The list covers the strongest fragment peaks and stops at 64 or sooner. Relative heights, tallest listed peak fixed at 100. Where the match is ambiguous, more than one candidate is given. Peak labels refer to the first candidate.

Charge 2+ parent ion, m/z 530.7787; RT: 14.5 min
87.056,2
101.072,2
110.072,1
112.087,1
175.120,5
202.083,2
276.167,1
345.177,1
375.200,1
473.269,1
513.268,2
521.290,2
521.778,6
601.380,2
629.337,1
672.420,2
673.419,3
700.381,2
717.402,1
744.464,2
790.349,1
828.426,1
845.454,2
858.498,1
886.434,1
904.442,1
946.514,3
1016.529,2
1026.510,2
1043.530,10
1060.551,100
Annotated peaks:
  175.120 y1 +R
  717.402 y6
  845.454 y7 +Q
  946.514 y8 +T
  886.434 b8
  629.337 y5-NH3
  700.381 y6-NH3
  828.426 y7-NH3
  87.056 a1
  521.778 parent-H2O++
  1060.551 parent
  101.072 immonium Q
  112.087 immonium R-NH3
Top hit: NTQAEVSRR - 0.90
Mods: none | Formula: C41H73N17O16 | Theoretical neutral mass: 1059.5421 Da | Intensity explained: 77% | Cleavages seen: 4 of 8 | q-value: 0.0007 | Protein's organism: Homo sapiens | Neutral mass: 1059.543 Da

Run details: The material is from Homo sapiens. Recorded for this sample: extract: MHC class I immunoprecipitated peptides. Digestion enzyme: none used. Spectrometer: orbitrap.